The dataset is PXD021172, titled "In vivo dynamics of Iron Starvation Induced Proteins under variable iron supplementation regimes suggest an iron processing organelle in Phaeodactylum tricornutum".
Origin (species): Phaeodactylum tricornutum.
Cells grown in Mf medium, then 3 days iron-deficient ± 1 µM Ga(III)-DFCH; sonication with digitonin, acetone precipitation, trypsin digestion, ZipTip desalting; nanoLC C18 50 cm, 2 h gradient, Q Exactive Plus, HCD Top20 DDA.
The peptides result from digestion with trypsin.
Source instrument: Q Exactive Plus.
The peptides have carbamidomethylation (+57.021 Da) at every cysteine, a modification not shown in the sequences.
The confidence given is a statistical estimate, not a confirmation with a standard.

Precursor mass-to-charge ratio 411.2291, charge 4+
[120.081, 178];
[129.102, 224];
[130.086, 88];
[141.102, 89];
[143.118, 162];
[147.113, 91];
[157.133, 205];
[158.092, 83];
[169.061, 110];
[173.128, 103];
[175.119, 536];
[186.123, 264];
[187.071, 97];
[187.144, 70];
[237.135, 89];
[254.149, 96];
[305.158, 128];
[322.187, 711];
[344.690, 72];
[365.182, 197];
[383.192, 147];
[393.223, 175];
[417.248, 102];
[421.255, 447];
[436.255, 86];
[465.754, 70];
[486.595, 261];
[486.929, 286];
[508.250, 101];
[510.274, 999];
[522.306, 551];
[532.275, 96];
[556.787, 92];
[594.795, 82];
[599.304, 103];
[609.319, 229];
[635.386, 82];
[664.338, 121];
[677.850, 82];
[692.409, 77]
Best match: IAIREEIERDIER
Estimated probability: 0.99
Mods: none; Formula: C69H120N22O24; Monoisotopic mass: 1640.8846 Da; Mass error: +1.6 ppm; Source protein: Cell division cycle protein 48 (hCdc48, B5Y3R0); Location: 694-706; Organism: Phaeodactylum tricornutum; Observed mass: 1640.887 Da; Residues whose order the peaks leave open: I3-R4, I7-E8, I11-E12
Assignments:
510.274: y12+++
175.119: y1
486.929: y11+++ iso1
486.595: y11+++
157.133: a2
664.338: y10-NH3++
417.248: y3
532.275: y4
158.092: y1-NH3
594.795: y9++
344.690: y5++
465.754: y7++